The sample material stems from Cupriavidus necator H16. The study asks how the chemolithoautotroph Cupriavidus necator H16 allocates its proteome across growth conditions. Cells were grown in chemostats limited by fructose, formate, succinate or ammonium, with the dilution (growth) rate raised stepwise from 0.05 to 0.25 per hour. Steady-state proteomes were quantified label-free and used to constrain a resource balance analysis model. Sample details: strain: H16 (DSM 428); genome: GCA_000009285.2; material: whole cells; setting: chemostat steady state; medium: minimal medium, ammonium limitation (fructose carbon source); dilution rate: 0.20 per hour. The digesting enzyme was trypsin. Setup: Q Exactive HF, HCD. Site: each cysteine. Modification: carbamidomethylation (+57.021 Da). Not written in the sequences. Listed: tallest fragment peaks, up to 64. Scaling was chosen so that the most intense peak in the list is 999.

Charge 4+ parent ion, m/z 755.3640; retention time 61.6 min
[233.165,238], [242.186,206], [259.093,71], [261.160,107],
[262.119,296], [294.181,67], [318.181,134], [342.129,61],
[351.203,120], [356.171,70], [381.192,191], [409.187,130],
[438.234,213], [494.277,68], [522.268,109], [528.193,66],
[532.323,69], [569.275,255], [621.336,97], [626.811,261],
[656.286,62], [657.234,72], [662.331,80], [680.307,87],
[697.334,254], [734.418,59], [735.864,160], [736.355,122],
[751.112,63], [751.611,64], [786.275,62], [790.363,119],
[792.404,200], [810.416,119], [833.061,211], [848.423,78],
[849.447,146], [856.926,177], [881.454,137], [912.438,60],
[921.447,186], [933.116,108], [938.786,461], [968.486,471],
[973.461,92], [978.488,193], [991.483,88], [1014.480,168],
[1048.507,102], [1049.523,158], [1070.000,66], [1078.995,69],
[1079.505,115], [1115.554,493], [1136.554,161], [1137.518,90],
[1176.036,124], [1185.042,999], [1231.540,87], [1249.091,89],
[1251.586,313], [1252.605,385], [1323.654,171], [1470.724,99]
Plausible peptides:
  GFGFIKPDEGEEELFAHFSAIQMSGFK: 99%
Modified residues: none; Share of listed intensity explained: 81%; Cleavages seen: 23 of 26; Source protein: Cold shock-like protein CspA (H16_A3054, Q0K792); Residues: 14-40; Protein's organism: Cupriavidus necator; Measured neutral mass: 3017.427 Da
What each peak is: 1185.042 -> y21++ | 1115.554 -> y10 | 968.486 -> y9 | 938.786 -> y25+++ | 1252.605 -> y11 | 262.119 -> b3 | 626.811 -> y11++ | 569.275 -> y5 | 697.334 -> y6 | 233.165 -> FI-CO internal | 438.234 -> y4 | 833.061 -> y22+++ | 242.186 -> IK internal | 792.404 -> y14++ | 381.192 -> a4 | 921.447 -> y16++ | 856.926 -> y15++ | 1323.654 -> y12 | 1014.480 -> y18++ | 735.864 -> y13++ | 881.454 -> y8 | 318.181 -> GFI internal | 409.187 -> b4 | 1176.036 -> y21-H2O++ | 351.203 -> y3 | 810.416 -> y7 | 790.363 -> y21+++ | 1079.505 -> y19++ isotope | 522.268 -> b5 | 261.160 -> FI internal | 1048.507 -> b10 | 1470.724 -> y13 | 1249.091 -> y22++ | 991.483 -> b9 | 680.307 -> y6-NH3 | 662.331 -> y12++ | 657.234 -> PDEGEE internal | 259.093 -> EE internal | 356.171 -> FAH internal | 1078.995 -> y19++ | 494.277 -> a5 | 294.181 -> y2 | 1070.000 -> y19-H2O++ | 528.193 -> PDEGE internal | 751.112 -> precursor-NH3++++ | 342.129 -> PDE internal | 912.438 -> y16-H2O++